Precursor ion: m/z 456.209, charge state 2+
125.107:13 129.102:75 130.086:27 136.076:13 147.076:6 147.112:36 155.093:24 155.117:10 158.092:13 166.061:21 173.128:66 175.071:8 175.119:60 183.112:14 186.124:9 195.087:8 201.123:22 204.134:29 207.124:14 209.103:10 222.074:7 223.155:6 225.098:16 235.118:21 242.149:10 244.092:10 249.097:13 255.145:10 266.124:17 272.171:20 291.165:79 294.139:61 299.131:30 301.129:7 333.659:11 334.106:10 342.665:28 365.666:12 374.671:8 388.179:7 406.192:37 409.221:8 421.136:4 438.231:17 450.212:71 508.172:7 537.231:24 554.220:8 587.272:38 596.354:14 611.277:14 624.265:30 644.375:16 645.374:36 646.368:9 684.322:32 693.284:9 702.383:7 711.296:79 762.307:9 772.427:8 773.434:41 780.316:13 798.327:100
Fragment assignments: y1-H2O (129.102), y1-NH3 (130.086), y1 (147.112), a2 (173.128), b2-H2O (183.112), y2-H2O (186.124), y4-NH3++ (195.087), b2 (201.123), y2 (204.134), y3 (291.165), internal-SMD (334.106), y4-H2O (388.179), y4 (406.192), internal-SSMD (421.136), y5 (537.231), y6 (624.265), y7-H2O (693.284), y7 (711.296), y8-H2O (780.316), y8 (798.327)
Leading candidate: LSSSMDSGK
Certainty: secure, 99%
Mods: none
Formula: C35H62N10O16S
Theoretical neutral mass: 910.4066 Da
Protein match: Synaptonemal complex protein 1 (Sycp1, Q62209)
Species: Mus musculus
Neutral mass: 910.403 Da
Stretches of unproven order: none

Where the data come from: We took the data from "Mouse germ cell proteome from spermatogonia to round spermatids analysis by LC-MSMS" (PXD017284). The sample was obtained from Mus musculus. Sample details: material: male germ cells; time: round spermatids; fraction: fraction 1. The proteins underwent trypsin digestion. Spectra were acquired by HCD fragmentation; the instrument was Q Exactive HF.